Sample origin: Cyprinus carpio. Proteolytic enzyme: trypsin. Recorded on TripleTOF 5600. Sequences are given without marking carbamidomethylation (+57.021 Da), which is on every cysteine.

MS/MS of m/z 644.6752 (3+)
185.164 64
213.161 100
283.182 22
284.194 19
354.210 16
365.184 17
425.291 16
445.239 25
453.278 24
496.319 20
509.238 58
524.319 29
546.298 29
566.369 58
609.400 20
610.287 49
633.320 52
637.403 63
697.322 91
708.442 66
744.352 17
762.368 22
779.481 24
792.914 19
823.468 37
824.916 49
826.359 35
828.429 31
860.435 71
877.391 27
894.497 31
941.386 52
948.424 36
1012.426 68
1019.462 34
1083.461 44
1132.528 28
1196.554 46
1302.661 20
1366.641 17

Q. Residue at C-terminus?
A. Lysine [K].

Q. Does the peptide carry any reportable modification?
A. Yes. On the peptide: oxidation on M18.

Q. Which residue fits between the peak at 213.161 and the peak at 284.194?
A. They sit 71.033 apart, and that matches alanine (A) (residue mass 71.037).

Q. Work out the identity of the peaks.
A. 185.164 = a_2; 213.161 = b_2; 284.194 = b_3; 365.184 = y_3; 445.239 = y_5-CH4SO; 496.319 = b_11²⁺; 509.238 = y_5; 566.369 = b_6; 610.287 = y_6; 633.320 = y_7-CH4SO; 697.322 = y_7; 762.368 = y_8-CH4SO; 792.914 = y_17-CH4SO²⁺; 824.916 = y_17²⁺; 826.359 = y_8; 828.429 = y_18-CH4SO²⁺; 860.435 = y_18²⁺; 877.391 = y_9-CH4SO; 941.386 = y_9; 948.424 = y_10-CH4SO; 1012.426 = y_10; 1019.462 = y_11-CH4SO; 1083.461 = y_11; 1196.554 = y_12; 1302.661 = y_14-CH4SO; 1366.641 = y_14

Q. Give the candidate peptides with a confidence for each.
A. IVAPGKGILAADESTGSM(ox)AK (confidence 99%)